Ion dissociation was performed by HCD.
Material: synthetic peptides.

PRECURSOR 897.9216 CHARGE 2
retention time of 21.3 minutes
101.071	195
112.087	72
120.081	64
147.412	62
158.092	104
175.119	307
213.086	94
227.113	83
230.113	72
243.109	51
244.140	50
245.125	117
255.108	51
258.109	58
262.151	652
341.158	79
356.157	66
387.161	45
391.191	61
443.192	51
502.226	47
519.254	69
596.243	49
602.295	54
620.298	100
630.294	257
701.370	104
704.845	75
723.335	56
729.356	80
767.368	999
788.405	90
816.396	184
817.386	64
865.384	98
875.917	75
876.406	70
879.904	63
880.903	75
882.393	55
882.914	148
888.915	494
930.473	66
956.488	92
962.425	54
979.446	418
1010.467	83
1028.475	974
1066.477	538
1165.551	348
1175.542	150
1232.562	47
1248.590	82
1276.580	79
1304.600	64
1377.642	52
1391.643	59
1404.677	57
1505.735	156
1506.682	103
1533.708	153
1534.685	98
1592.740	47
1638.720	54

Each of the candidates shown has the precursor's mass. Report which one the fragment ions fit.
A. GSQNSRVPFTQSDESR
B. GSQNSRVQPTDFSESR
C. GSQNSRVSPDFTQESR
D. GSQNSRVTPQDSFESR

Option: C; peptide: GSQNSRVSPDFTQESR.

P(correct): 99%
Peak assignments: y1 (175.119), y2 (262.151), y3 (391.191), y4 (519.254), y5 (620.298), y6 (767.368), y7 (882.393), y8 (979.446), y9 (1066.477), y10 (1165.551), y12 2+ (704.845), b4 (387.161), b6 (630.294), b7 (729.356), b8 (816.396), b10 (1028.475), b11 (1175.542), b12 (1276.580), y1-NH3 (158.092), y2-H2O (244.140), y4-NH3 (502.226), y5-H2O (602.295), y8-NH3 (962.425), y12-NH3 (1391.643), y14-NH3 2+ (817.386), b3-H2O (255.108), b10-H2O (1010.467), a3 (245.125), a7 (701.370), a8 (788.405), a12 (1248.590), p-H2O 2+ (888.915), internal-PD (213.086), internal-TQ (230.113), internal-QN (243.109), internal-QE (258.109), immonium Q (101.071), immonium R-NH3 (112.087), immonium F (120.081)